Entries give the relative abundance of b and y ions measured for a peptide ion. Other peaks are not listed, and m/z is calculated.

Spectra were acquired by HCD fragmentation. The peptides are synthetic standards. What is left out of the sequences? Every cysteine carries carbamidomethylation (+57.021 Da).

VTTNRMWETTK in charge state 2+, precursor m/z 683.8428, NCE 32
147.113	856	y1
201.123	250	b2
248.160	749	y2
349.208	606	y3
478.251	214	y4
509.742	143	b8^2
533.261	71	y8^2
560.266	71	b9^2
572.315	214	b5
583.785	214	y9^2
634.309	464	y10^2
664.330	107	y5
703.356	250	b6
795.371	107	y6
889.435	357	b7
1018.477	999	b8
1065.515	71	y8
1119.525	428	b9
1166.562	285	y9
1220.573	250	b10
1267.610	143	y10

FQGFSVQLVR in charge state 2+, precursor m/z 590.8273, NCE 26
175.119	40	y1
274.187	30	y2
276.134	370	b2
333.156	110	b3
387.271	40	y3
480.224	20	b4
515.330	80	y4
517.293	50	y9^2
614.398	70	y5
701.430	210	y6
848.499	90	y7
905.520	999	y8
1033.579	20	y9

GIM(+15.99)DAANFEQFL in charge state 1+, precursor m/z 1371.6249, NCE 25
279.170	20	y2
318.148	40	b3
407.229	80	y3
433.175	60	b4
504.212	250	b5
536.271	60	y4
575.249	360	b6
683.340	110	y5
689.292	380	b7
797.383	270	y6
836.361	949	b8
868.420	200	y7
939.457	50	y8
965.403	669	b9
1093.462	779	b10
1201.519	130	y10
1240.530	999	b11

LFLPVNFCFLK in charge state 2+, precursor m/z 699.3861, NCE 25
147.113	20	y1
261.160	669	b2
374.244	140	b3
512.768	420	y8^2
567.296	30	y4
569.310	450	y9^2
714.364	60	y5
828.407	90	y6
927.476	40	y7
1024.528	999	y8
1137.613	190	y9
1284.681	20	y10

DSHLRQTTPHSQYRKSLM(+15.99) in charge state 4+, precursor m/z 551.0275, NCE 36
166.053	646	y1
203.066	118	b2
279.137	59	y2
305.159	176	b5^2
340.125	294	b3
369.188	235	b6^2
419.712	294	b7^2
421.549	353	y10^3
453.209	59	b4
470.236	411	b8^2
471.247	59	y7^2
514.763	353	y8^2
518.762	59	b9^2
583.293	235	y9^2
583.634	294	y14^3
587.292	59	b10^2
612.647	59	b15^3
621.328	764	y15^3
631.819	999	y10^2
641.658	118	b16^3
667.015	411	y16^3
679.352	235	b17^3
682.343	59	y11^2
1028.519	59	y8

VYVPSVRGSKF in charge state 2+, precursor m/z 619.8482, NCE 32
166.086	30	y1
263.139	539	b2
362.207	30	b3
439.248	270	y8^2
488.782	60	y9^2
546.292	10	b5
594.336	10	y5
693.404	10	y6
780.436	60	y7
877.489	999	y8
976.557	170	y9
1139.621	30	y10

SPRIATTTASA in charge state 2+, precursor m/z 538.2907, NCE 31
177.087	929	y2
185.092	60	b2
248.124	90	y3
313.685	30	b6^2
341.193	40	b3
349.172	10	y4
364.208	20	b7^2
414.732	70	b8^2
450.251	40	b9^2
454.277	20	b4
493.767	60	b10^2
525.314	160	b5
551.267	10	y6
626.362	220	b6
727.410	320	b7
828.457	599	b8
899.495	999	b9
986.527	40	b10

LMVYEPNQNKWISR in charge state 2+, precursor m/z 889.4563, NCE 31
175.119	50	y1
245.132	460	b2
262.151	60	y2
344.200	230	b3
375.235	70	y3
507.264	50	b4
561.314	80	y4
571.807	400	y9^2
636.306	90	b5
689.409	40	y5
717.860	150	y11^2
758.884	20	b12^2
767.394	150	y12^2
803.452	60	y6
832.914	60	y13^2
931.511	40	y7
1045.554	40	y8
1142.607	999	y9
1271.649	220	y10
1434.712	240	y11
1516.762	20	b12
1533.781	90	y12

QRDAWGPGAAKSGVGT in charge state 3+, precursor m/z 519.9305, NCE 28
120.066	120	y1
177.087	130	y2
329.159	30	b5^2
357.670	130	b6^2
400.194	30	b3
406.196	80	b7^2
420.209	20	y5
422.730	999	y10^2
434.707	130	b8^2
451.241	120	y11^2
470.225	50	b9^2
471.231	110	b4
505.744	10	b10^2
548.304	100	y6
613.307	20	b12^2
619.341	250	y7
641.818	30	b13^2
657.310	350	b5
690.378	150	y8
691.352	130	b14^2
714.332	849	b6
719.863	30	b15^2
747.400	350	y9
844.452	150	y10
868.406	30	b8
901.474	60	y11
939.443	30	b9
1010.480	40	b10

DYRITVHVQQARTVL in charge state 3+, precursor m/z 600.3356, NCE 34
132.102	110	y1
231.170	20	y2
279.098	30	b2
325.169	20	b5^2
408.240	20	y7^2
435.199	50	b3
443.233	889	b7^2
457.775	10	y8^2
488.319	60	y4
492.767	140	b8^2
526.304	190	y9^2
548.283	40	b4
556.796	130	b9^2
559.356	230	y5
575.838	10	y10^2
620.825	60	b10^2
626.362	30	y11^2
649.330	200	b5
682.904	50	y12^2
687.415	549	y6
734.394	20	b12^2
748.399	999	b6
784.918	30	b13^2
815.473	979	y7
834.452	20	b14^2
885.458	300	b7
914.542	490	y8
984.526	30	b8
1051.601	40	y9

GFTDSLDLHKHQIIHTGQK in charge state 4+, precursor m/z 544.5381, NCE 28
147.113	40	y1
205.097	140	b2
266.161	10	y7^3
285.653	10	y5^2
306.145	30	b3
332.193	10	y3
433.241	30	y4
442.918	20	y11^3
462.767	10	y8^2
480.613	110	y12^3
518.955	30	y13^3
531.296	90	y9^2
556.650	40	y14^3
570.299	60	y5
585.660	320	y15^3
595.344	50	y10^2
624.003	330	y16^3
634.327	20	b17^3
657.685	999	y17^3
663.873	60	y11^2
677.013	20	b18^3
683.383	50	y6
720.415	40	y12^2
777.929	110	y13^2
796.468	30	y7
834.471	30	y14^2
877.987	90	y15^2
935.500	20	y16^2